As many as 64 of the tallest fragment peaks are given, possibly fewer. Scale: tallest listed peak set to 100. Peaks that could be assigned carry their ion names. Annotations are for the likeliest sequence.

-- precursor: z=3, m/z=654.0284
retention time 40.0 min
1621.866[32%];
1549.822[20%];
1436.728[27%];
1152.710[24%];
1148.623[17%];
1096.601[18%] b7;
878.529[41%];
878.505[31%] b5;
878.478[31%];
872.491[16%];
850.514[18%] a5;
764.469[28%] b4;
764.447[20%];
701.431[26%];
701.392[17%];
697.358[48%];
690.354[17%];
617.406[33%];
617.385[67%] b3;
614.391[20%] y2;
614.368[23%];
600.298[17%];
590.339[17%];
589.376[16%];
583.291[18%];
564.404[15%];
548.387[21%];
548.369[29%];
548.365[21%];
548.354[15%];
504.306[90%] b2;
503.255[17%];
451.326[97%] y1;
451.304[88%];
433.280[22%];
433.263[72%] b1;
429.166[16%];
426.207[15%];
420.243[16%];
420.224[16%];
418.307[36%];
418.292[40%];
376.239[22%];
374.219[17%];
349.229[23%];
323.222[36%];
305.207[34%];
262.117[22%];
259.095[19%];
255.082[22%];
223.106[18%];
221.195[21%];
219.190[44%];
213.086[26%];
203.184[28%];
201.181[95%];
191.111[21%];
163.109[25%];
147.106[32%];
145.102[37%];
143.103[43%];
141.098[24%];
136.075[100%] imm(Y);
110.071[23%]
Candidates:
#1 (itraq8)-QALFNFAYSYK(itraq8) (confidence 99%)
Mods: an iTRAQ 8-plex tag on the N-terminus and an iTRAQ 8-plex tag on K11; Theoretical neutral mass: 1959.0716 Da; Error: -4.2 ppm; Explained intensity: 27%; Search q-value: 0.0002; Observed mass: 1959.063 Da; Order taken from the database: F6-A7, Y8-S9

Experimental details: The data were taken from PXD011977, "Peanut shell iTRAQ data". This one is from Arachis hypogaea. Experimental condition: run type: fraction series; material: shell; extract: high-pH reversed-phase peptide fraction; itraq channels: mixed treatment conditions. Digestion was done with trypsin. Instrument | TripleTOF 5600.